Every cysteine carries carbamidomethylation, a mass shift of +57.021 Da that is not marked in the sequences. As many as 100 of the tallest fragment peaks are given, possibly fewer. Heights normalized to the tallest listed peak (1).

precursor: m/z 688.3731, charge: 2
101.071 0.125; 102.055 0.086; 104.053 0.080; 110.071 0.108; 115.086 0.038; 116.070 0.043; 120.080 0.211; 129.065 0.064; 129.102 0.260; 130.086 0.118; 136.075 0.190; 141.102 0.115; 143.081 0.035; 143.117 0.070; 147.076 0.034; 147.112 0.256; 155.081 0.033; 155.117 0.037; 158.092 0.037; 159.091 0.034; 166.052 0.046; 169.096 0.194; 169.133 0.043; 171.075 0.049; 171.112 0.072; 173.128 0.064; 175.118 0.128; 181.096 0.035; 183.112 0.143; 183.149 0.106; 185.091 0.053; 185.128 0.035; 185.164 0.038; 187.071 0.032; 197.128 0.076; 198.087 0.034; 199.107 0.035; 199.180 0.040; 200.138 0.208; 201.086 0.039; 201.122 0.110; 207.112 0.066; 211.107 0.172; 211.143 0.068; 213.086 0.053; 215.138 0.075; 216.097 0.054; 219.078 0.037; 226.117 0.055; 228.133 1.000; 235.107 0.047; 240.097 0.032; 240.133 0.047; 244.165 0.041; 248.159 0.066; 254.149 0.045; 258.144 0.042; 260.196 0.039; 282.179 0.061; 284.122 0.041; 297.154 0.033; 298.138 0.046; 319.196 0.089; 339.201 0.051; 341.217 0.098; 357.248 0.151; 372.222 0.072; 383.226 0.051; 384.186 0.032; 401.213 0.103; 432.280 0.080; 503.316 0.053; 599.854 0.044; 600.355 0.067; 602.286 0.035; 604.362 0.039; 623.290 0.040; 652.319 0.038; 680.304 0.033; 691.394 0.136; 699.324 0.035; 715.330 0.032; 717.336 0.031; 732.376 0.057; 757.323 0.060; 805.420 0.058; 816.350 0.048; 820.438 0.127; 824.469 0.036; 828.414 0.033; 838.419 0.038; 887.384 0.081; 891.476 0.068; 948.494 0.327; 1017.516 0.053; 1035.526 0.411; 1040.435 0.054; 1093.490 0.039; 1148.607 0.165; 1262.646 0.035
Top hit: INLSGAESTALATK
Conf.: 99%
Mods: none | Chemical formula: C58H102N16O22 | Calculated mass: 1374.7355 Da | Mass error: -2.8 ppm | Share of listed intensity explained: 53% | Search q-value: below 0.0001 | Source protein: Nuclear pore complex protein Nup214 (nup214, A0A671VCC1) | Protein positions: 935-948 | Taxon: Sparus aurata | Precursor neutral mass: 1374.732 Da | Stretches of unproven order: none
Peak annotations:
* 228.133 = b2
* 1035.526 = y11
* 948.494 = y10
* 129.102 = y1-18
* 147.112 = y1
* 200.138 = a2
* 211.107 = b2-17
* 1148.607 = y12
* 183.112 = int LS-18
* 691.394 = y7
* 820.438 = y8
* 101.071 = int GA-28
* 130.086 = y1-17
* 201.122 = int LS
* 341.217 = b3
* 319.196 = y3
* 102.055 = immonium E
* 432.280 = y4
* 891.476 = y9
* 248.159 = y2
* 129.065 = int GA
* 173.128 = int LS-28
* 216.097 = int SGA
* 503.316 = y5
* 1017.516 = y11-18
* 240.133 = int LSG-18
* 258.144 = int LSG
* 604.362 = y6
* 201.086 = int AE
* 1262.646 = y13
* 185.128 = int AL
* 198.087 = int SGA-18

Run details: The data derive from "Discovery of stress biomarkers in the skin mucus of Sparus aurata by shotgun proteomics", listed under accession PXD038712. The sample material stems from Sparus aurata. Conditions of this sample: material: skin mucus; treatment: hypoxia. Digested with trypsin. The instrument used was Q Exactive.